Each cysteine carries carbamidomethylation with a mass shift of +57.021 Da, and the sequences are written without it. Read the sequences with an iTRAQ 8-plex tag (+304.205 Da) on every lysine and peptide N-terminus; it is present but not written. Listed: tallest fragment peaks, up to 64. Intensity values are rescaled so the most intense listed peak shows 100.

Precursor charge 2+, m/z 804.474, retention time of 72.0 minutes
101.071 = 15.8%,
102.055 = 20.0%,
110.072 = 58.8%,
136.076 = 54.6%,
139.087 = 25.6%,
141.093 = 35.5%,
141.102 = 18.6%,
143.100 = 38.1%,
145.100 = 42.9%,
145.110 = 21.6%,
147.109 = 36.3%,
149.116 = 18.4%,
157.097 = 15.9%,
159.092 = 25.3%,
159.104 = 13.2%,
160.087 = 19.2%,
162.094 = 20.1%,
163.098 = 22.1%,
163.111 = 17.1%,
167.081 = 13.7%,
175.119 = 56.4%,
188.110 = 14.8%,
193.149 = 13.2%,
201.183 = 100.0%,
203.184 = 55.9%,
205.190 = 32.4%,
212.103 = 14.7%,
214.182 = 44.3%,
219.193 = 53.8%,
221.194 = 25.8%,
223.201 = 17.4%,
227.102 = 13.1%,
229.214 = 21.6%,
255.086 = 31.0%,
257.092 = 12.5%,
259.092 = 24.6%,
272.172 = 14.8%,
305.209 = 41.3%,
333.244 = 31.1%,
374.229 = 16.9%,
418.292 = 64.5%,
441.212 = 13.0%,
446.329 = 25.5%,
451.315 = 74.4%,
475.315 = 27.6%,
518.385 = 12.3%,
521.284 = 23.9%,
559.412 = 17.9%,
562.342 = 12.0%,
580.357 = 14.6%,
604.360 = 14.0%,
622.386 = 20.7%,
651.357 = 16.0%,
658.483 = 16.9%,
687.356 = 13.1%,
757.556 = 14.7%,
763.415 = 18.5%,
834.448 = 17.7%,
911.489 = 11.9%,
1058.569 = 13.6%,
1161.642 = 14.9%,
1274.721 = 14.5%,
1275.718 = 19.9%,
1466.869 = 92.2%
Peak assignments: 305.21 -> intact tag | 418.29 -> b1 | 451.32 -> y1 | 475.32 -> b2 | 622.39 -> b3 | 911.49 -> b6 | 1058.57 -> b7
Ranking: {"LGFMSAFVK": "90%"}
Modified residues: only the fixed ones; Calculated mass: 1606.9366 Da; Explained intensity: 14%; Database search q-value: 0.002; From protein: Dihydrolipoyllysine-residue succinyltransferase component of 2-oxoglutarate dehydrogenase complex, mitochondrial (DLST, P36957); Position in protein: 278-286; Taxon: Homo sapiens; Observed mass: 1606.933 Da; Order not shown by the fragments: M4-A6

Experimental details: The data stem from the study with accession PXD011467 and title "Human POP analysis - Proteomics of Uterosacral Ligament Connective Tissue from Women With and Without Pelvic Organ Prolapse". Sample species: Homo sapiens. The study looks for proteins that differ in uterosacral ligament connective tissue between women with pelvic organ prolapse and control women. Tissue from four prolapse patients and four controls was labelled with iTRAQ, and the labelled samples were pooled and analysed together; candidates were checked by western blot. Tissue ground in liquid nitrogen, extracted in SDS/DTT/Tris buffer at 95 °C with sonication, tryptic digestion, iTRAQ labelling, LC-MS/MS on a Q Exactive. The proteins underwent trypsin digestion. Measurements were performed with Q Exactive as the instrument.